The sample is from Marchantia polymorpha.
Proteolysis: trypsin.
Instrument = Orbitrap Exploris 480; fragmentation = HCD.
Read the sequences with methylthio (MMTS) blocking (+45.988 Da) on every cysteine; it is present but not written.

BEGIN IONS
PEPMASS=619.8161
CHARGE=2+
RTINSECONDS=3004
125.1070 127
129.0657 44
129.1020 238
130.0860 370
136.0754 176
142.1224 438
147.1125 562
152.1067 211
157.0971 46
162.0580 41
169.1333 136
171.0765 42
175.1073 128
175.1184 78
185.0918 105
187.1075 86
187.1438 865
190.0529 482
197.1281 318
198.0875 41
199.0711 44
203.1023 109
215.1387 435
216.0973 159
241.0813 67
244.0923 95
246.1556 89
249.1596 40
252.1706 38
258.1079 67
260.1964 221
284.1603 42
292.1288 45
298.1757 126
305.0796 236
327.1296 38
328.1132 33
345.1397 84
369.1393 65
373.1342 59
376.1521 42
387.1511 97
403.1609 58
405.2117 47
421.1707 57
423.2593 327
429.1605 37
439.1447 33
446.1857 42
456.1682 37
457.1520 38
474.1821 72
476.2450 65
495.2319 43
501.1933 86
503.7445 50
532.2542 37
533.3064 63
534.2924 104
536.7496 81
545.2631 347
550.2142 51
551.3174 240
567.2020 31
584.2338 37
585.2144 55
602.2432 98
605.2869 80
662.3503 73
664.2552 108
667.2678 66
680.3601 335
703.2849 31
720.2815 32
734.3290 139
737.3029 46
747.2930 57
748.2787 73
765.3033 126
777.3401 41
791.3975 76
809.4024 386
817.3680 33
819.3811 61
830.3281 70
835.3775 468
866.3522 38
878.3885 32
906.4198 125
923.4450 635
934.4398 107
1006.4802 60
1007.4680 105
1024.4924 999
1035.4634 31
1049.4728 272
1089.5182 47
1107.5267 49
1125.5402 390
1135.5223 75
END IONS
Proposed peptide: LTTNEEQYIK, secure
PTMs: none
Formula: C54H87N13O20
Explained intensity: 62%
Bonds covered: 9 of 9
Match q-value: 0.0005
Organism: Marchantia polymorpha
Order taken from the database: none
What each peak is:
- 129.1020: y1-H2O
- 130.0860: y1-NH3
- 136.0754: imm Y
- 147.1125: y1
- 175.1073: int(TT-CO)
- 185.0918: int(TT-H2O)
- 187.1438: a2
- 197.1281: b2-H2O
- 198.0875: int(TN-H2O)
- 203.1023: int(TT)
- 215.1387: b2
- 216.0973: int(TN)
- 244.0923: int(NE)
- 258.1079: int(EQ)
- 260.1964: y2
- 292.1288: int(QY)
- 298.1757: b3-H2O
- 327.1296: int(TNE-H2O)
- 345.1397: int(TNE)
- 369.1393: int(EEQ-H2O)
- 373.1342: int(NEE)
- 387.1511: int(EEQ)
- 403.1609: int(EQY-H2O)
- 405.2117: int(QYI)
- 421.1707: int(EQY)
- 423.2593: y3
- 446.1857: int(TTNE)
- 474.1821: int(TNEE)
- 501.1933: int(NEEQ)
- 503.7445: y8-H2O^2
- 533.3064: y4-H2O
- 534.2924: y4-NH3
- 550.2142: int(EEQY)
- 551.3174: y4
- 662.3503: y5-H2O
- 680.3601: y5
- 791.3975: y6-H2O
- 809.4024: y6
- 906.4198: y7-NH3
- 923.4450: y7
- 1006.4802: y8-H2O
- 1007.4680: y8-NH3
- 1024.4924: y8
- 1107.5267: y9-H2O
- 1125.5402: y9